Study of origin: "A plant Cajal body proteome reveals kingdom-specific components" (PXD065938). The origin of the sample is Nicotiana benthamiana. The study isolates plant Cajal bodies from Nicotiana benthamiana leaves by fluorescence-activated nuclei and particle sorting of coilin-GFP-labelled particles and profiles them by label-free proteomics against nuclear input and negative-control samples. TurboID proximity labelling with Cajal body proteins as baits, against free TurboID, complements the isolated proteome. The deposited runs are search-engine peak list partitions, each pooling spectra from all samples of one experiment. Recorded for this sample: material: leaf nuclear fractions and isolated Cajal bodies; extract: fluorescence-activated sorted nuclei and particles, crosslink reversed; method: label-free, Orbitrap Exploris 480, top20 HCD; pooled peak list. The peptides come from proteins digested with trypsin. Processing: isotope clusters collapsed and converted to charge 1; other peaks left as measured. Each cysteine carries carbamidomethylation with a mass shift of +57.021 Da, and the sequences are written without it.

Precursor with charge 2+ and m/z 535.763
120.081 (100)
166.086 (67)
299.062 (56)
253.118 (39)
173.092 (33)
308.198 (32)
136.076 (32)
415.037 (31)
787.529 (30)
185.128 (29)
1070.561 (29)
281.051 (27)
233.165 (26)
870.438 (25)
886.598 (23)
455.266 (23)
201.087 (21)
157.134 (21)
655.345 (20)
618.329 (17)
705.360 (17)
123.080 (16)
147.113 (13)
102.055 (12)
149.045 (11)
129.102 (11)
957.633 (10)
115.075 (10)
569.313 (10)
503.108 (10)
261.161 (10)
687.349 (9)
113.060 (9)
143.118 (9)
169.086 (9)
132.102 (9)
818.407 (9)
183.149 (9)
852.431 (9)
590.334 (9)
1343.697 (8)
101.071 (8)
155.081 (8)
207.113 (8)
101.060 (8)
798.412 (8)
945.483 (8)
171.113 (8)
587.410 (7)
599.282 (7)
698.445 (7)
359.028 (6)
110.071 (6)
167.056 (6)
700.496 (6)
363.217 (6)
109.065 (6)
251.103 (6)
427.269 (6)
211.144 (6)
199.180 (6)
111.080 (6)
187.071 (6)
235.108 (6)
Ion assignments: 166.086 (y1+); 253.118 (y2+); 870.438 (y7+); 201.087 (b2+); 655.345 (b6+); 818.407 (b7+); 235.108 (y2-H2O+); 852.431 (y7-H2O+); 173.092 (a2+); 308.198 (int PPI); 455.266 (int PPIF); 618.329 (int PPIFY); 705.360 (int PPIFYS); 102.055 (imm. E); 120.081 (imm. F); 136.076 (imm. Y)
Best candidate: AEPPIFYSF
ID confidence: 95%
Mods: none
Calculated monoisotopic mass: 1069.5120 Da
Bond coverage: 4 of 8
Cleavage: one end was not made by the enzyme
Order not fixed by the main ion series: A1-E2, P3-F6